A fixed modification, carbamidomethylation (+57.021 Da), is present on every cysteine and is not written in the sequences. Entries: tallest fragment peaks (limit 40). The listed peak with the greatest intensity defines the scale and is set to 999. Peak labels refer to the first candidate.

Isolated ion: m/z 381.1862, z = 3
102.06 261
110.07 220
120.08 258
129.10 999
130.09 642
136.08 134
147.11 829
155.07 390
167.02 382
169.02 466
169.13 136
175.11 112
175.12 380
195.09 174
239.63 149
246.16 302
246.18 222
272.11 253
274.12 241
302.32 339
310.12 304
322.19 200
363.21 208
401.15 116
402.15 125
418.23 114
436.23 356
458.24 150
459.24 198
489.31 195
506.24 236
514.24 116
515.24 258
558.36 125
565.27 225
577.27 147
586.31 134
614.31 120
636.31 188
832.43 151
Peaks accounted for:
175.12: y1 +R
322.19: y2 +F
436.23: y3 +N
565.27: y4 +E
636.31: y5 +A
832.43: y7 +PV
310.12: b3 +N(+0.98)GH
506.24: b5 +PV
577.27: b6 +A
102.06: imm E
110.07: imm H
120.08: imm F
Ranked matches:
#1 N(+0.98)GHPVAENFR, 95%
Theoretical neutral mass: 1140.5312 Da
Bonds covered: 6 of 9
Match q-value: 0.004
Species: Bos taurus
Precursor neutral mass: 1140.537 Da
Residues the ladder does not order: N1-H3, P4-V5

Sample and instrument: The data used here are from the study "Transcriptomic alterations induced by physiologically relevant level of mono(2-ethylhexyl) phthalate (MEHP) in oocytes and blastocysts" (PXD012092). Origin (species): Bos taurus. The study tests whether a physiologically relevant residual level of MEHP (20 nM) during in vitro maturation of bovine oocytes alters the oocytes and the blastocysts derived from them. The oocytes were matured with or without MEHP for 22 h, and a feasibility proteomic comparison was made on pools of 200 mature oocytes per group (control and MEHP). The enzyme used for digestion was trypsin. What were the spectra measured on? Q Exactive.